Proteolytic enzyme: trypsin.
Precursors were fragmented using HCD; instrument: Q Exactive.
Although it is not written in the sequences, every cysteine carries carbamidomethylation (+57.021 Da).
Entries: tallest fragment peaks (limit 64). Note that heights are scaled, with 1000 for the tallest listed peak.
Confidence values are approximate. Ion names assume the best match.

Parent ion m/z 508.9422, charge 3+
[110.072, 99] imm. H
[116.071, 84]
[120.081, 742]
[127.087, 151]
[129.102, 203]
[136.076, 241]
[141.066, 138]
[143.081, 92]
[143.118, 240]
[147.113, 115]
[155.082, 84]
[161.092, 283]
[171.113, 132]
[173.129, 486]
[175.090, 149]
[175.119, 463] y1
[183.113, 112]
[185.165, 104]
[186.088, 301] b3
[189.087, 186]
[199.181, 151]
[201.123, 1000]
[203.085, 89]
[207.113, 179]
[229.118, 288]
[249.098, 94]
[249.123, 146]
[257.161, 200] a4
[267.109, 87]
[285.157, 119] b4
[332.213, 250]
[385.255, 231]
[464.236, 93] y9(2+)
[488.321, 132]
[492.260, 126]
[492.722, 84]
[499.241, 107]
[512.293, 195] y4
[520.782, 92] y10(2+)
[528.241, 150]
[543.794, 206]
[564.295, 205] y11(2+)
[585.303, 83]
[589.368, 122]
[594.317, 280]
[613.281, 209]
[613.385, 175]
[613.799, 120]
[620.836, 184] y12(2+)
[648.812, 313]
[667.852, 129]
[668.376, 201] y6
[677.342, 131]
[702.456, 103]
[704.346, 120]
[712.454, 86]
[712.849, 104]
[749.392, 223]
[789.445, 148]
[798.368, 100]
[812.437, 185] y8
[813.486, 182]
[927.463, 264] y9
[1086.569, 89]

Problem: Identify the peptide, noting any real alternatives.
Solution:
* GGAVLSLDGSGVSLHR (high, 99%)

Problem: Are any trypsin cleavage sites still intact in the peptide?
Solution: None were missed.

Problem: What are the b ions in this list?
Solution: b3 and b4.